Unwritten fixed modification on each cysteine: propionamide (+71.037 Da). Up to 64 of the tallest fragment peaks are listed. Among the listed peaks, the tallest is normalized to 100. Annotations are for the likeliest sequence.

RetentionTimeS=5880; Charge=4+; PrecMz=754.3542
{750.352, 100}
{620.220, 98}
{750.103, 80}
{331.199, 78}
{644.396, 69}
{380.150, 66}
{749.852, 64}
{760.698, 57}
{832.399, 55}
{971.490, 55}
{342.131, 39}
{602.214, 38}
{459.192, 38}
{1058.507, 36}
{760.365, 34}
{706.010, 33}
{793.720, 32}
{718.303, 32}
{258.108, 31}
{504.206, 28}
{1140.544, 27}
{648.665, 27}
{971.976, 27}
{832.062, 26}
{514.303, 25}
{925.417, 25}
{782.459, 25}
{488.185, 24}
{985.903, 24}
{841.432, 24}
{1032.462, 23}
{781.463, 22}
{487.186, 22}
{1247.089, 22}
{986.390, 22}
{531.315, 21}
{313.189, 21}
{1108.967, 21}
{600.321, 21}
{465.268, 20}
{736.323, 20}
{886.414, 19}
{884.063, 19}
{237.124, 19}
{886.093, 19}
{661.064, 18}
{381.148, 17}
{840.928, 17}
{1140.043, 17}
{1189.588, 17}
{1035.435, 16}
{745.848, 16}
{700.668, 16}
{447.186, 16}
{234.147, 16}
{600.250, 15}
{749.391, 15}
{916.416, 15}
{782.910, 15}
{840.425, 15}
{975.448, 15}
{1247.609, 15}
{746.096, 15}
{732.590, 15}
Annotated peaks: 234.147 (y2) | 331.199 (y3) | 531.315 (y5) | 644.396 (y6) | 781.463 (y7) | 514.303 (y9^2) | 600.321 (y11^2) | 782.910 (y14^2) | 840.425 (y15^2) | 971.490 (y17^2) | 1058.507 (y18^2) | 706.010 (y18^3) | 1140.043 (y19^2) | 760.365 (y19^3) | 1189.588 (y20^2) | 1247.089 (y21^2) | 886.093 (y22^3) | 258.108 (b2) | 736.323 (b6) | 313.189 (y3-H2O) | 342.131 (b3-NH3) | 504.206 (b4-H2O) | 620.220 (b5-NH3) | 718.303 (b6-H2O) | 985.903 (b16-NH3^2) | 1035.435 (b17-NH3^2) | 1108.967 (b18-NH3^2) | 749.852 (parent-H2O^4) | 750.103 (parent-NH3^4) | 600.250 (VYCY internal) | 750.352 (parent-NH3^4+i) | 760.698 (y19^3+i) | 840.928 (y15^2+i) | 841.432 (y15^2+2i) | 1140.544 (y19^2+i)
Possible sequences:
1) QETYDVYCYVDHLDGDVFHLTVPSK [0.99]
Modifications: only the fixed ones | Elemental formula: C136H196N32O44S | Calculated mass: 3013.3804 Da | Precursor mass error: +2.4 ppm | Explained intensity: 64% | Bond coverage: 16 of 24 | From protein: Versican core protein (VCAN, P13611) | Protein's organism: Homo sapiens | Neutral mass: 3013.388 Da

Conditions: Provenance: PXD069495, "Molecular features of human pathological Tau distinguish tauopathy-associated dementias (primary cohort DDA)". The analysed material came from Homo sapiens. Conditions of this sample: material: cerebral cortex; clinical group: chronic traumatic encephalopathy; extract: sarkosyl-insoluble fraction. Cleaved with trypsin. These spectra were measured on timsTOF Pro.